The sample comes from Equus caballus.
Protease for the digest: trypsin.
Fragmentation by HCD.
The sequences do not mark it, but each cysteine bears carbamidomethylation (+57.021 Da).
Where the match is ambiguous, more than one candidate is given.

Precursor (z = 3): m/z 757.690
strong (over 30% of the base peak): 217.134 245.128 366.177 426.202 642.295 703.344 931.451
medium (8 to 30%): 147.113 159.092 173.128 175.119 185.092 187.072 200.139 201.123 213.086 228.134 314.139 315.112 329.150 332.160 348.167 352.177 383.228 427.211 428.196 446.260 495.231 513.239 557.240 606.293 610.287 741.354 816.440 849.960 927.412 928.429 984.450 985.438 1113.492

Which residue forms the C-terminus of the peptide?
Lysine [K].

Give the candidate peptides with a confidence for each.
{"EVHFEVGEGENLDLPCGLEK": "99%"}

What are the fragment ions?
y_6 at 703.344, y_8 at 931.451, b_5 at 642.295, b_3 at 366.177, b_6 at 741.354, y_7 at 816.440, b_4 at 513.239, internal NL at 228.134, y_1 at 147.113, internal GE at 187.072, a_2 at 201.123, y_4 at 446.260, b_10(2+) at 557.240, internal PCG at 315.112, internal NL-CO at 200.139, internal LPCG at 428.196, y_5 at 606.293, b_4-H2O at 495.231, b_10 at 1113.492, y_6(2+) at 352.177, b_8 at 927.412, b_3-H2O at 348.167, b_9 at 984.450